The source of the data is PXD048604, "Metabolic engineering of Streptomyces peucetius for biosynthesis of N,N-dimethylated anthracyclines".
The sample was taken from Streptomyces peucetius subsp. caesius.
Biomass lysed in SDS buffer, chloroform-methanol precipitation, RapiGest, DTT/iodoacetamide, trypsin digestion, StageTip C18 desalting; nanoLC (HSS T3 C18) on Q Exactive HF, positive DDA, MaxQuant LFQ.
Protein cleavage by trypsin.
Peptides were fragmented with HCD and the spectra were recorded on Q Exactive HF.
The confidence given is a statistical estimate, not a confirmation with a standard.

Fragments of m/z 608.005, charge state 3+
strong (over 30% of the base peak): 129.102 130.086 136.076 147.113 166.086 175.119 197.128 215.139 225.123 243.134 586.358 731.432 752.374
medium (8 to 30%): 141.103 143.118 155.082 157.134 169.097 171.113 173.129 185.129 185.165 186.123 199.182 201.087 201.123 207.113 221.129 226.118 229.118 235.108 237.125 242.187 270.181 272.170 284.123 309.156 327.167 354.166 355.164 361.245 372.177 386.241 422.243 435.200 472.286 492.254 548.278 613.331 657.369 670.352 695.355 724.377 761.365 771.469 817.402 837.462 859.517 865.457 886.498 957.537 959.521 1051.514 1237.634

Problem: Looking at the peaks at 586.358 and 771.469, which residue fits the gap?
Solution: Difference 185.111, in line with lysine (K) with carbamidomethylation (residue mass 185.116).

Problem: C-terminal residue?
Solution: K, lysine.

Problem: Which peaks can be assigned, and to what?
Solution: y1 +K (147.113) | y3 +TI (361.245) | y5 +PQ (586.358) | y6 +K[Carbamidomethyl] (771.469) | y6^2 (386.241) | y7 +D (886.498) | y8 +A (957.537) | b3 +YRD (435.200) | b4 +L (548.278) | b5 +F (695.355) | b6 +G (752.374) | b7 +I (865.457) | b9 +AD (1051.514) | y1-H2O (129.102) | y1-NH3 (130.086) | y2-H2O (242.187) | a6 (724.377) | a7 (837.462) | internal PQT-H2O (309.156) | internal PQT (327.167) | immonium Y (136.076)

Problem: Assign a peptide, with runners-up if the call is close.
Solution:
1. YRDLFGIADK[Carbamidomethyl]PQTIK [0.90]

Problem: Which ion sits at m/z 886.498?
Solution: m/z 886.498 is y7: the last 7 residues (DKPQTIK), charge 1+.

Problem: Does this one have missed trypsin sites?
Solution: 1, namely after R2.